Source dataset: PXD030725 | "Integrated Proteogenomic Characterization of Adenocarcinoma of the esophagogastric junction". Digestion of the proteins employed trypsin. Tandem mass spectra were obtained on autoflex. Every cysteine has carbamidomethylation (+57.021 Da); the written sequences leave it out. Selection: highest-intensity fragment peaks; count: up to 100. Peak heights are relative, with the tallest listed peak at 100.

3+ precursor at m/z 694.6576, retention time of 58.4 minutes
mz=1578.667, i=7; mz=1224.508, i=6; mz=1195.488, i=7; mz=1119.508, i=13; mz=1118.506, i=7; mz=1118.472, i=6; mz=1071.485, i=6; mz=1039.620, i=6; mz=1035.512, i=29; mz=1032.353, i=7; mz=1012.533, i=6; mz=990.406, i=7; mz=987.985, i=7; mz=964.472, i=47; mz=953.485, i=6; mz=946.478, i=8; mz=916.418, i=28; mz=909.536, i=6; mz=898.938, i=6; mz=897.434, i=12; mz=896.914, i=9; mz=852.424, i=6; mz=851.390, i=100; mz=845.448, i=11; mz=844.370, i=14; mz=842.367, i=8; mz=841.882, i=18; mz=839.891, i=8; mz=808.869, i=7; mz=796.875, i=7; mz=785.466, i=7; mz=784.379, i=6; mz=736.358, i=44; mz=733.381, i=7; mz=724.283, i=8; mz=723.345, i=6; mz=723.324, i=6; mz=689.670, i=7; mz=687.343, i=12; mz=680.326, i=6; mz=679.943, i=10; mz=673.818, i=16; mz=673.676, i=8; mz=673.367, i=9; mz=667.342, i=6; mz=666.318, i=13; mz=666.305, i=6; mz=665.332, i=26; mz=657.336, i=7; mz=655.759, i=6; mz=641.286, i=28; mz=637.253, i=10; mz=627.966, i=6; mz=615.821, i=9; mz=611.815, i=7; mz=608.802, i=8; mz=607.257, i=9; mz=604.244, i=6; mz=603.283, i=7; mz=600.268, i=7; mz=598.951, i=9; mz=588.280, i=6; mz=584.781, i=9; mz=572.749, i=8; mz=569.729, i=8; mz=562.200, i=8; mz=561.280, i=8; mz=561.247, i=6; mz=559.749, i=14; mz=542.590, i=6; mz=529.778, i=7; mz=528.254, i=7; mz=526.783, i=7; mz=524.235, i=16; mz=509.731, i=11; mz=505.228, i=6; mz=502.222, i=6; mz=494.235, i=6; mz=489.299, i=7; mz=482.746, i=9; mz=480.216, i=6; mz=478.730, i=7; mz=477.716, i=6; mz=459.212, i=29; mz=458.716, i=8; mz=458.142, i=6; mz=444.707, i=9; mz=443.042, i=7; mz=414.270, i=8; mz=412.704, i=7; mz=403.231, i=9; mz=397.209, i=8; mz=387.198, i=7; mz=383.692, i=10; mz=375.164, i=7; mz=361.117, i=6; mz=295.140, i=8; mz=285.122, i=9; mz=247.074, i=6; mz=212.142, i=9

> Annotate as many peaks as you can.
y(3)	403.23
y(5)	665.33
y(6)	736.36
y(7)	851.39
y(8)	964.47
y(8)²⁺	482.75
y(9)	1035.51
y(11)²⁺	641.29
b(6)	588.28
b(7)	687.34
b(9)	916.42
b(9)²⁺	458.72
b(10)²⁺	524.24
b(11)	1118.51
b(11)²⁺	559.75
b(13)²⁺	673.82
b(17)²⁺	896.91
y(8)-H2O	946.48
b(2)-CH4SO	212.14
b(8)-NH3	784.38
b(9)-CH4SO	852.42
internal NDM	361.12

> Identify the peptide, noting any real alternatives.
M[Oxidation]KPAGSVNDMALDAFDLDR
Match probability: 99%

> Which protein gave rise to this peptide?
Ena/VASP-like protein (EVL, Q9UI08), residues 364 to 382.

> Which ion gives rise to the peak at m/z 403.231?
What appears at m/z 403.231 is y(3), namely the last 3 residues (LDR), charge 1+.

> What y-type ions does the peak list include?
y3, y5, y6, y7, y8, y9 and y11.